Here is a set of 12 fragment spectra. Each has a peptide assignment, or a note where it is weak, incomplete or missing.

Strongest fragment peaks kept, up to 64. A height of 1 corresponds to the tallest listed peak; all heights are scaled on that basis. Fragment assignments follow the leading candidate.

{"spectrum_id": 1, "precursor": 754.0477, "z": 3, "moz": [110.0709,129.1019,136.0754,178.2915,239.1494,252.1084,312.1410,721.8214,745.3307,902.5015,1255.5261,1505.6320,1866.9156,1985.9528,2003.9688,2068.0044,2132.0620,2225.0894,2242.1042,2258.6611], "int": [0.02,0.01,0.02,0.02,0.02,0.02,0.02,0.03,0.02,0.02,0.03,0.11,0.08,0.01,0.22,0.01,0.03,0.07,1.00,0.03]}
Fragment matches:
110.0709 → imm. H
239.1494 → b2-H2O
902.5015 → y7
1866.9156 → y16
1985.9528 → y17-H2O
2003.9688 → y17
2068.0044 → b18-H2O
2132.0620 → y18
Assignment: QKHSQAVEELADQLEQTKR with a sodium ion in place of a proton (+21.982 Da); the site is not settled
Match probability: 40%
Not ruled out: another sequence or form - 60%

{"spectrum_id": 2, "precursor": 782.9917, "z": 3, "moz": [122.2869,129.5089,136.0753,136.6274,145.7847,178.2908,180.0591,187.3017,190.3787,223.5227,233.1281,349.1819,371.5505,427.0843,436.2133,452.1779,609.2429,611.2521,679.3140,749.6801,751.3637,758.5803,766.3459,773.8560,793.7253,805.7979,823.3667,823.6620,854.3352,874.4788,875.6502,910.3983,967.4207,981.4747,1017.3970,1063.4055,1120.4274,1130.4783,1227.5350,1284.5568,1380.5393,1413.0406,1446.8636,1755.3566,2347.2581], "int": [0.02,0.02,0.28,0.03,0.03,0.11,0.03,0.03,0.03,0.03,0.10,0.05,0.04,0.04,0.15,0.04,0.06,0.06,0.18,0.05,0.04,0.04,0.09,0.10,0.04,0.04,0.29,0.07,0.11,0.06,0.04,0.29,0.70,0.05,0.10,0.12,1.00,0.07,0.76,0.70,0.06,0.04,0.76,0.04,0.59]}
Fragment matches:
136.0753 → imm. Y
349.1819 → y3
436.2133 → y4
609.2429 → b13²⁺
611.2521 → b7
679.3140 → y6
766.3459 → y7
823.3667 → y8
854.3352 → b19-H2O²⁺
910.3983 → y9
967.4207 → y10
1063.4055 → b11
1120.4274 → b12
1130.4783 → y11
1227.5350 → y12
1284.5568 → y13
1380.5393 → b14
Assignment: HGSGSGQS[+27.9949]SSYGPYGSGSGWSSSR
Match probability: 10%
Not ruled out: HGSGSGQSS[+27.9949]SYGPYGSGSGWSSSR - 10%; HGSGSGQSSS[+27.9949]YGPYGSGSGWSSSR - 10%; another sequence or form - 70%
The fragments leave the site open.

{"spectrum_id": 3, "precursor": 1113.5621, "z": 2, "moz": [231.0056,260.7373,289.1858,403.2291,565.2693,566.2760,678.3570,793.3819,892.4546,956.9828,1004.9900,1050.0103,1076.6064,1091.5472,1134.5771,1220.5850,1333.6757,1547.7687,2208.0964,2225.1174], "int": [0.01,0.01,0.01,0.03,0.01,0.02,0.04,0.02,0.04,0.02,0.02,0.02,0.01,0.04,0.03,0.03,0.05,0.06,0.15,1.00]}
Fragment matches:
565.2693 → b5
678.3570 → b6
956.9828 → y17²⁺
1004.9900 → b18²⁺
Assignment: LGE[+14.0157]HNINVLEGNEQFVNSAK
Match probability: 30%
Not ruled out: another sequence or form - 70%

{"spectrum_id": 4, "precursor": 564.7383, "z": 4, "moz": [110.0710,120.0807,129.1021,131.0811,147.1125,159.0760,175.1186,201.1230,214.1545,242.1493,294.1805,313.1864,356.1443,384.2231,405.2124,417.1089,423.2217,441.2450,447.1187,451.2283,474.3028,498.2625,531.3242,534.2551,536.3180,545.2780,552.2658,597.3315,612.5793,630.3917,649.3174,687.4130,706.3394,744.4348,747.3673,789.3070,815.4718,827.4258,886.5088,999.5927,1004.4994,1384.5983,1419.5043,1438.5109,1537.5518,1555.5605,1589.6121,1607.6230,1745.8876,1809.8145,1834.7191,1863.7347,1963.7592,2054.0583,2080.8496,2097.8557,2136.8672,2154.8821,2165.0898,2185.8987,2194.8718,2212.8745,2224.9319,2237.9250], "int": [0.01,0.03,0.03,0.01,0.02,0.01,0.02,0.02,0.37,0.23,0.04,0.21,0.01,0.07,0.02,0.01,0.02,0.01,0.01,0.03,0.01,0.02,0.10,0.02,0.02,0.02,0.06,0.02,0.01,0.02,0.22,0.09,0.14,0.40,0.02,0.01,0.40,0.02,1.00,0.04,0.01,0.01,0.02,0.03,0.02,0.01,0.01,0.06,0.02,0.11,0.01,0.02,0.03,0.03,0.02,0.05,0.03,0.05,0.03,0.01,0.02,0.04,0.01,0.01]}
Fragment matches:
110.0710 → imm. H
120.0807 → imm. F
129.1021 → y1-H2O
131.0811 → a2
147.1125 → y1
159.0760 → b2
294.1805 → y2
405.2124 → y3-H2O
423.2217 → y3
534.2551 → y4-H2O
552.2658 → y4
649.3174 → y5
706.3394 → y6
1004.4994 → y10
1419.5043 → b13-H2O
1589.6121 → b15-H2O
1607.6230 → b15
2097.8557 → y18
Assignment: ASFNHFDKDHGGALGPEEFK with an iron(III) ion in place of three protons (+52.911 Da); the site is not settled
Match probability: 40%
Not ruled out: another sequence or form - 60%

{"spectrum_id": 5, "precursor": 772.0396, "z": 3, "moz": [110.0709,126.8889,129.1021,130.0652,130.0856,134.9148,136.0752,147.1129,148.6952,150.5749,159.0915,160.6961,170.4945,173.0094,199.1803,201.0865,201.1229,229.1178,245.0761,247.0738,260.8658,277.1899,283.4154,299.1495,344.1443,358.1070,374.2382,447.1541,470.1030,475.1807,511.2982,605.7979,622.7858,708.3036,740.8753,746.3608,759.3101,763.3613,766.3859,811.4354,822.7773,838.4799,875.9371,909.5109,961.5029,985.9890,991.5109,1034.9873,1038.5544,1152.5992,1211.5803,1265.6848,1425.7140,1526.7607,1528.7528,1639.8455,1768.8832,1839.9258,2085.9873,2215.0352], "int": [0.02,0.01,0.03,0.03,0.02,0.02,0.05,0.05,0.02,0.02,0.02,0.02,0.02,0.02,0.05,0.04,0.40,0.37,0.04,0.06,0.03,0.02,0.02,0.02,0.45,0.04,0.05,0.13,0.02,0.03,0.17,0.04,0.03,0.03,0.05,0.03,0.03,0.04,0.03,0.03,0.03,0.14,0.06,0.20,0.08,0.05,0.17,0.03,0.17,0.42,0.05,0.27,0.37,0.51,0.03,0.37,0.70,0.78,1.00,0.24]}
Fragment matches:
110.0709 → imm. H
129.1021 → y1-H2O
130.0856 → y1-NH3
147.1129 → y1
201.0865 → internal-AE
201.1229 → a2
229.1178 → b2
245.0761 → internal-ED
247.0738 → internal-DM
344.1443 → b3
374.2382 → y3
447.1541 → internal-EDMA
475.1807 → b4
511.2982 → y4
838.4799 → y7
875.9371 → y15-H2O²⁺
909.5109 → y8
985.9890 → y17²⁺
1034.9873 → y18-NH3²⁺
1038.5544 → y9
1152.5992 → y10
1265.6848 → y11
1425.7140 → y12
1526.7607 → y13
1639.8455 → y14
1768.8832 → y15
1839.9258 → y16
2085.9873 → y18
2215.0352 → y19
Assignment: VEDMAELTC[+57.0215]LNEAS[+27.9949]VLHNLK
Match probability: 85%
Not ruled out: another sequence or form - 15%
Elemental formula: C97H160N26O35S2 | Theoretical neutral mass: 2313.0981 Da | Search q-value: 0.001

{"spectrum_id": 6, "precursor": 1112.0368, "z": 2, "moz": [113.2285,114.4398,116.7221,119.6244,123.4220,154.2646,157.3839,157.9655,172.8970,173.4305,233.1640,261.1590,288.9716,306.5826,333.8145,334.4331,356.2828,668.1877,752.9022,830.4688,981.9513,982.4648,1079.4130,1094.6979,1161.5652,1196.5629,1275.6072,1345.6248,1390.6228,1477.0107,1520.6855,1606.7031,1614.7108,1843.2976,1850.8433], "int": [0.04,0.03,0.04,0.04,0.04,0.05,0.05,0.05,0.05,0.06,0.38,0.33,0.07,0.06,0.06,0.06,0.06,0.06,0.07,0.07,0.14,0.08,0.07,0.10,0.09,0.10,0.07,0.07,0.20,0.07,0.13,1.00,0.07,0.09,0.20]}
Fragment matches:
233.1640 → a2
261.1590 → b2
830.4688 → y7
981.9513 → y18²⁺
1161.5652 → y10
1275.6072 → y11
1390.6228 → y12
1606.7031 → y14
Assignment: FIIGSVSEDNSEDEIS[+27.9949]NLVK
Match probability: 30%
Not ruled out: FIIGSVSEDNS[+27.9949]EDEISNLVK - 5%; another sequence or form - 65%
The fragments leave the site open.

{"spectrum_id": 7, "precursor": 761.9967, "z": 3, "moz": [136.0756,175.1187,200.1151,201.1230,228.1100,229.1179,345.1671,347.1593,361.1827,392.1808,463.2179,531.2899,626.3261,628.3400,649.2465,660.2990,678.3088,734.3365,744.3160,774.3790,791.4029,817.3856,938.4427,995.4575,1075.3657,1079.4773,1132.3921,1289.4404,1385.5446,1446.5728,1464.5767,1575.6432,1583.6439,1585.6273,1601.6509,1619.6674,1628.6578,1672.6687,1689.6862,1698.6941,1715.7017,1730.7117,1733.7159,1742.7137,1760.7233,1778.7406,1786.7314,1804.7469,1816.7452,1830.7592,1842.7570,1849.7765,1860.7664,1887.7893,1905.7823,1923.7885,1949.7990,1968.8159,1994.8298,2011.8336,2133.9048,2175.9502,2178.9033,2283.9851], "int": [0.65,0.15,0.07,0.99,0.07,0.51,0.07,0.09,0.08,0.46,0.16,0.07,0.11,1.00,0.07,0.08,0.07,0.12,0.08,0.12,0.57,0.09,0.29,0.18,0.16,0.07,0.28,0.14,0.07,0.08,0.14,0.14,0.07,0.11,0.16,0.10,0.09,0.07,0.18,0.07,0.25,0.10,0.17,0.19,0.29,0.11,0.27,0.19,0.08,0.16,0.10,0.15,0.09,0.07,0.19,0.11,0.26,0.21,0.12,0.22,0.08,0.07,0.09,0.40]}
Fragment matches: none made
Assignment: unknown

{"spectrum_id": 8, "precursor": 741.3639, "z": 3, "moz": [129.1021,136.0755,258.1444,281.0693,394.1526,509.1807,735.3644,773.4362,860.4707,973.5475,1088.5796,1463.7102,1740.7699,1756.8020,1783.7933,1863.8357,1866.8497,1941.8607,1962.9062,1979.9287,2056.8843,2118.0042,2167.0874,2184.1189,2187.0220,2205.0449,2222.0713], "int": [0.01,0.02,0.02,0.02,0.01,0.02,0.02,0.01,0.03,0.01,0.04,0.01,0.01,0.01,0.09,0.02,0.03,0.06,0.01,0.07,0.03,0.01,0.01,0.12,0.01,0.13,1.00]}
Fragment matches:
735.3644 → prec-H2O³⁺
1863.8357 → b16
1866.8497 → y16
1962.9062 → y17-NH3
1979.9287 → y17
2222.0713 → prec
Assignment: NKLNDLEDALQQAKEDLAR, carrying a potassium ion in place of a proton (+37.956 Da) at an undetermined site
Match probability: 40%
Not ruled out: another sequence or form - 60%

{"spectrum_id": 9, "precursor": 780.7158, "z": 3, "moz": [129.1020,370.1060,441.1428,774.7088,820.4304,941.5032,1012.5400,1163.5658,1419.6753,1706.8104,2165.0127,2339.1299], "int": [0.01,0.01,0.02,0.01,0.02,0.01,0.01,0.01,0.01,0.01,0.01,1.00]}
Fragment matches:
129.1020 → y1-H2O
774.7088 → prec-H2O³⁺
941.5032 → y8
1012.5400 → y9
1419.6753 → y12
Assignment: HQ[+0.9840]ILEQ[+0.9840]AVEDYAETVHQLSK
Match probability: 55%
Not ruled out: another sequence or form - 45%

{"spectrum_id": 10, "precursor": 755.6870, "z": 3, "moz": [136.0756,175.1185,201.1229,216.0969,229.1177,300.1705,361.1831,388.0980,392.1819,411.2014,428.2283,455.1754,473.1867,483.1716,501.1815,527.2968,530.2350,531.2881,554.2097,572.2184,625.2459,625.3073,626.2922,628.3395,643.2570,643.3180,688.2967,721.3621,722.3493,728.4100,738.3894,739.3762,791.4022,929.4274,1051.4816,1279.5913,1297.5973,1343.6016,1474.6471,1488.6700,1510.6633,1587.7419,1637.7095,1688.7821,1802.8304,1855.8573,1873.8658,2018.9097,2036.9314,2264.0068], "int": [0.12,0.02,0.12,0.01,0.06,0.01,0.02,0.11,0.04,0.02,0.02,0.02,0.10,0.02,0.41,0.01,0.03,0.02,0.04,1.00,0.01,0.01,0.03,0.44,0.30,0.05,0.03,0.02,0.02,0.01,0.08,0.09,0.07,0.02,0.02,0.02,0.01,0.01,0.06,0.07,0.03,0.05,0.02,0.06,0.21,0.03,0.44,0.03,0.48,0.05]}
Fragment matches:
136.0756 → imm. Y
175.1185 → y1
201.1229 → a2
216.0969 → internal-NT
229.1177 → b2
361.1831 → y3
392.1819 → b3
531.2881 → y5
628.3395 → y6
791.4022 → y7
1474.6471 → b14
1488.6700 → y14
1587.7419 → y15
1637.7095 → b15
1688.7821 → y16
1802.8304 → y17
1855.8573 → y18-H2O
1873.8658 → y18
2018.9097 → y19-H2O
2036.9314 → y19
Assignment: DLYANTVFSGGTTM[+15.9949]YPGIADR
Match probability: 75%
Not ruled out: another sequence or form - 25%

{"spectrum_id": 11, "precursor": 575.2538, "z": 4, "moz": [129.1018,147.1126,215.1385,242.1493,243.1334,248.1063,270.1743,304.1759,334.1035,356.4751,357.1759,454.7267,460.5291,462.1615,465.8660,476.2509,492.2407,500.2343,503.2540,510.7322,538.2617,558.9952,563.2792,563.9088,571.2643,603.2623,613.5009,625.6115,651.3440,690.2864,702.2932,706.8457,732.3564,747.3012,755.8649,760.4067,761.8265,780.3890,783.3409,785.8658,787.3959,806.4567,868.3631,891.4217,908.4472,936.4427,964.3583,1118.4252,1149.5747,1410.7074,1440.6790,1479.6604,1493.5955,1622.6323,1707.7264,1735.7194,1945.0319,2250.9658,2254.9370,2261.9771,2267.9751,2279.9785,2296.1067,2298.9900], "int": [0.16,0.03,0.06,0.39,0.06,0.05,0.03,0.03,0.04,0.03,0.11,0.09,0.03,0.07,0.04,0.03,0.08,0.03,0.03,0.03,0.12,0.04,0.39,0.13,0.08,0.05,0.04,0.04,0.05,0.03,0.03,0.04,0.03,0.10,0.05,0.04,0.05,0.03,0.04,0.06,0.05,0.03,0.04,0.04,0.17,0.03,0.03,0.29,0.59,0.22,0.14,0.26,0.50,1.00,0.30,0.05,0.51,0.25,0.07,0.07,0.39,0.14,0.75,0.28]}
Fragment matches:
129.1018 → y1-H2O
147.1126 → y1
492.2407 → y5
563.2792 → y6
571.2643 → b9²⁺
747.3012 → b12²⁺
787.3959 → y8-H2O
868.3631 → b14²⁺
1493.5955 → b12
1622.6323 → b13
1707.7264 → a14
1735.7194 → b14
Assignment: RQAQQERDELADEIANSSGK plus an iron(III) ion in place of three protons (+52.911 Da), site not determined
Match probability: 40%
Not ruled out: another sequence or form - 60%

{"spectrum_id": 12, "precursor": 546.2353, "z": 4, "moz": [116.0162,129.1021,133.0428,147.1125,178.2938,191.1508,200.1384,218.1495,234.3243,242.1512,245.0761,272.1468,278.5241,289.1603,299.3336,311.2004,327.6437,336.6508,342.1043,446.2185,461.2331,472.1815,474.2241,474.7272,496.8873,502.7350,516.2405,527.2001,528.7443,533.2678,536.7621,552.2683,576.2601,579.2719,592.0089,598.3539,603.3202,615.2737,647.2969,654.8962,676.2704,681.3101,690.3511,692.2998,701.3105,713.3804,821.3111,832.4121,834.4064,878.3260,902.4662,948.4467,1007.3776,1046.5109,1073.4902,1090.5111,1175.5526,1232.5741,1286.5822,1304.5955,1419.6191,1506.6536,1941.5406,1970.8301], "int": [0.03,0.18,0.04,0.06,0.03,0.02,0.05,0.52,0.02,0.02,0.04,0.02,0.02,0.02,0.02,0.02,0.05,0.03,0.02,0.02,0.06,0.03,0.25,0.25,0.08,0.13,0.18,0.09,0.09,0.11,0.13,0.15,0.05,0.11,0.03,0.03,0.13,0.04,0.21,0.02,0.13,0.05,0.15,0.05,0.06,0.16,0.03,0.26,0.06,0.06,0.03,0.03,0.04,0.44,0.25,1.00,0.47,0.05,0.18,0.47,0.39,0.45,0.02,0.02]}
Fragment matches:
129.1021 → y1-H2O
133.0428 → imm. C(cam)
147.1125 → y1
200.1384 → y2-H2O
218.1495 → y2
245.0761 → internal-DE
461.2331 → y5
474.2241 → y10²⁺
474.7272 → y10²⁺ M+1
516.2405 → b5
576.2601 → y6
579.2719 → y12-H2O²⁺
647.2969 → y7
676.2704 → b6
701.3105 → y14-H2O²⁺
832.4121 → y9
878.3260 → b8
1007.3776 → b9
1046.5109 → y11
1175.5526 → y12
1286.5822 → y13-H2O
1304.5955 → y13
1419.6191 → y14
1506.6536 → y15
Assignment: [+57.0215]-KGTGDC[+57.0215]SDEEVDGKADGADAK
Match probability: 35%
Not ruled out: K[+57.0215]GTGDC[+57.0215]SDEEVDGKADGADAK - 20%; KGTGD[+57.0215]C[+57.0215]SDEEVDGKADGADAK - 20%; another sequence or form - 25%
The fragments leave the site open.

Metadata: Sample organism: Mus musculus. Protease: trypsin. Instrument of acquisition: Orbitrap Fusion Lumos. Processing: isotope clusters collapsed and converted to charge 1; other peaks left as measured.